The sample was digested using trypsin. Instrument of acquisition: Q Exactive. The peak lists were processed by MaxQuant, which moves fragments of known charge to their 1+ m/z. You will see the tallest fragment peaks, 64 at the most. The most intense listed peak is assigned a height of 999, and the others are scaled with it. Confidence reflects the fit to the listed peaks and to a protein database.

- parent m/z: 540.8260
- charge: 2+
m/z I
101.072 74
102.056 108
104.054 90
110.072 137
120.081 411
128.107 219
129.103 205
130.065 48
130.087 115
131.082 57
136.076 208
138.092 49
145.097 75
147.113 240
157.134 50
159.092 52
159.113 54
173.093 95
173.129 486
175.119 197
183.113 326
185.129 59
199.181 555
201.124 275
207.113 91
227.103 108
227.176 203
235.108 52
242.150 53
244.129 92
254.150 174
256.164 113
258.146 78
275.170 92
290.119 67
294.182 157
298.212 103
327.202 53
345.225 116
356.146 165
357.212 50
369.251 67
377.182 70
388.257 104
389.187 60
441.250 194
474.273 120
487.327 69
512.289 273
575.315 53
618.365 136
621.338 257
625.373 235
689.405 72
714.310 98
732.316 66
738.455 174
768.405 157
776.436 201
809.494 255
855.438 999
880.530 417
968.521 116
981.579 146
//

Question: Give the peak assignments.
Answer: 120.081 (imm. F); 129.103 (y1-H2O); 130.087 (y1-NH3); 147.113 (y1); 173.129 (a2); 183.113 (b2-H2O); 201.124 (b2); 244.129 (internal TAA); 254.150 (b3-H2O); 256.164 (internal AAL); 294.182 (y2); 298.212 (internal ALI); 357.212 (internal TAAL); 369.251 (internal AALI); 441.250 (y3); 512.289 (y4); 625.373 (y5); 738.455 (y6); 809.494 (y7); 880.530 (y8); 981.579 (y9)

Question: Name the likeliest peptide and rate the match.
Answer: {"VTAALIAFFK": "99%"}

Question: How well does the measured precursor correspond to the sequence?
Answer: That is an error of -0.4 ppm, since the calculated m/z is 540.8262.